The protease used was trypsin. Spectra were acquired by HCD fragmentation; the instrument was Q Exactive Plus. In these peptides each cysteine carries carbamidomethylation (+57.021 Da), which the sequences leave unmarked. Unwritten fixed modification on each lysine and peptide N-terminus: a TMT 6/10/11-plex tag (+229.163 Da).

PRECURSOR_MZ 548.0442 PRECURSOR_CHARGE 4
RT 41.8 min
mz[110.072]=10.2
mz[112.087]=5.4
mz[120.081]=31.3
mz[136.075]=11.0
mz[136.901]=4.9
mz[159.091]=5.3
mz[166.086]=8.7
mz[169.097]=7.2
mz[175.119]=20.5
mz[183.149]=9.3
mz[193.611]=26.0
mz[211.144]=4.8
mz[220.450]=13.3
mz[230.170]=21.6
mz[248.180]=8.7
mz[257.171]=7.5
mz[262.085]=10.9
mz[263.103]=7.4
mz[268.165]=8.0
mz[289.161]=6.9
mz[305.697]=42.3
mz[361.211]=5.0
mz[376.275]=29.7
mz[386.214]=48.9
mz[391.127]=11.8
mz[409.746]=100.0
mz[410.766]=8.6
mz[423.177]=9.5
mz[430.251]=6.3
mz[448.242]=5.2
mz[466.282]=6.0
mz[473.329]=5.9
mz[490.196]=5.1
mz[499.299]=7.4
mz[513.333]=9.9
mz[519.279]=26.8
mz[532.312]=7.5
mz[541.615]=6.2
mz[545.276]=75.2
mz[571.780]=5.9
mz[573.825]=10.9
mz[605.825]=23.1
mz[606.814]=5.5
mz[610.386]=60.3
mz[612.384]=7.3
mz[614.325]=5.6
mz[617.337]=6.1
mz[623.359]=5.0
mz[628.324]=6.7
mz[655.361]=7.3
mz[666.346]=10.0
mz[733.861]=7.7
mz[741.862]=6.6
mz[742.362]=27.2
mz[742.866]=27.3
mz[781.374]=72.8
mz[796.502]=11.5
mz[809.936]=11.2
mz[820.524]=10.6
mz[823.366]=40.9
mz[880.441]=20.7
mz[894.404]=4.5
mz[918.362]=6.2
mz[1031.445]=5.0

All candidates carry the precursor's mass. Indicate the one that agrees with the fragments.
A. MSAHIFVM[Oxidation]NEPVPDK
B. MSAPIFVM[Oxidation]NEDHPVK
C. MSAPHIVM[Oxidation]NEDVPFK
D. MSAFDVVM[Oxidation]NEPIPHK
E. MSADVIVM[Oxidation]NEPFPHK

Candidate D, MSAFDVVM[Oxidation]NEPIPHK.

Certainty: very strong
Assigned peaks: H immonium = 110.072, F immonium = 120.081, cleaved tag = 230.170, y2++ = 257.171, y3++ = 305.697, b1 = 361.211, y1 = 376.275, internal M[Oxidation]NE = 391.127, y5++ = 410.766, b2 = 448.242, y6-H2O++ = 466.282, internal VM[Oxidation]NE = 490.196, y2 = 513.333, b3 = 519.279, y7++ = 532.312, y8-CH4SO++ = 573.825, y8++ = 605.825, y3 = 610.386, y9-CH4SO++ = 623.359, y9++ = 655.361, b4 = 666.346, b5 = 781.374, y5 = 820.524, b6 = 880.441